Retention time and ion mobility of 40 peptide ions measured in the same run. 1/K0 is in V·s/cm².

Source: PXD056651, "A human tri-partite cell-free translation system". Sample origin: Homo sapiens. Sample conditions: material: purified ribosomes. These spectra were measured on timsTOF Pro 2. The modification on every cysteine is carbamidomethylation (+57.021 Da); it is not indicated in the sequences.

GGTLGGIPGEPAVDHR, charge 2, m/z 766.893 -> 1/K0 1.013, RT 47.1 min
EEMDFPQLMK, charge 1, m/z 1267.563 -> 1/K0 1.554, RT 76.1 min
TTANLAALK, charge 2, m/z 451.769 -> 1/K0 0.789, RT 36.8 min
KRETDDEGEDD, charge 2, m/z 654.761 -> 1/K0 0.891, RT 4.3 min
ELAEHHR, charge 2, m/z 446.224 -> 1/K0 0.763, RT 3.1 min
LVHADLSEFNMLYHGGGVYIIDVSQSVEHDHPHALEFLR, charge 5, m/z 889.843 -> 1/K0 1.092, RT 103.7 min
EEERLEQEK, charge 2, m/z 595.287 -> 1/K0 0.874, RT 9.9 min
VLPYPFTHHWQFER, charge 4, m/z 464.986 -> 1/K0 0.781, RT 71.7 min
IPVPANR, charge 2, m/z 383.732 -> 1/K0 0.731, RT 24.9 min
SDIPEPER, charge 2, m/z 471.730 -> 1/K0 0.791, RT 25.8 min
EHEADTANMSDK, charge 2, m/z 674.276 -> 1/K0 0.909, RT 9.5 min
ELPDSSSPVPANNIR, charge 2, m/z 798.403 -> 1/K0 1.024, RT 49.8 min
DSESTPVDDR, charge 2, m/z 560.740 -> 1/K0 0.843, RT 15.1 min
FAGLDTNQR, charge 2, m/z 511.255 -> 1/K0 0.831, RT 34.0 min
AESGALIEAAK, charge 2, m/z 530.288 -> 1/K0 0.877, RT 33.7 min
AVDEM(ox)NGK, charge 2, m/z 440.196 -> 1/K0 0.742, RT 7.9 min
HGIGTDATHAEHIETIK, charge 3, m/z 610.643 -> 1/K0 0.902, RT 28.0 min
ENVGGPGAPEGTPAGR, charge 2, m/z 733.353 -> 1/K0 0.947, RT 26.2 min
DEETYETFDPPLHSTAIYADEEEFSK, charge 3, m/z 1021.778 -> 1/K0 1.048, RT 85.3 min
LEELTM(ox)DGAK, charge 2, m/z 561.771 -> 1/K0 0.900, RT 27.0 min
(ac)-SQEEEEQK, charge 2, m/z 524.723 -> 1/K0 0.835, RT 5.2 min
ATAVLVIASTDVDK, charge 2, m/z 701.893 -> 1/K0 1.030, RT 69.1 min
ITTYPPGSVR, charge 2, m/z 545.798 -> 1/K0 0.865, RT 33.8 min
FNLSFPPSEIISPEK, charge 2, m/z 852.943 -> 1/K0 1.064, RT 97.2 min
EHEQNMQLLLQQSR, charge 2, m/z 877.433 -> 1/K0 1.068, RT 50.8 min
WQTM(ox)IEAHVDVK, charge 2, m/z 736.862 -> 1/K0 1.020, RT 49.3 min
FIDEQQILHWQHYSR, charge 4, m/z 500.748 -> 1/K0 0.796, RT 68.7 min
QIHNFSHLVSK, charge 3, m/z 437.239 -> 1/K0 0.745, RT 26.3 min
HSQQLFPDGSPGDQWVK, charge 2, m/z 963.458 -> 1/K0 1.099, RT 64.3 min
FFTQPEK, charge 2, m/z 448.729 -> 1/K0 0.788, RT 31.0 min
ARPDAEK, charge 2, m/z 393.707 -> 1/K0 0.775, RT 2.4 min
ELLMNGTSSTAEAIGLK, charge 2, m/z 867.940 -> 1/K0 1.097, RT 79.1 min
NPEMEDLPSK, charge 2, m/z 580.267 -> 1/K0 0.873, RT 34.2 min
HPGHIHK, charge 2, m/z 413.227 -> 1/K0 0.727, RT 0.1 min
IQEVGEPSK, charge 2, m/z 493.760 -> 1/K0 0.794, RT 18.0 min
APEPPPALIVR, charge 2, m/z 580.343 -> 1/K0 0.878, RT 63.0 min
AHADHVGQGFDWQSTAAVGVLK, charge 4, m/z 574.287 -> 1/K0 0.887, RT 69.0 min
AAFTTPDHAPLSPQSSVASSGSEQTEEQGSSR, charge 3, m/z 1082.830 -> 1/K0 1.048, RT 52.9 min
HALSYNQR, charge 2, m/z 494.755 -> 1/K0 0.814, RT 11.3 min
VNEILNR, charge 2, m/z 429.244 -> 1/K0 0.766, RT 26.8 min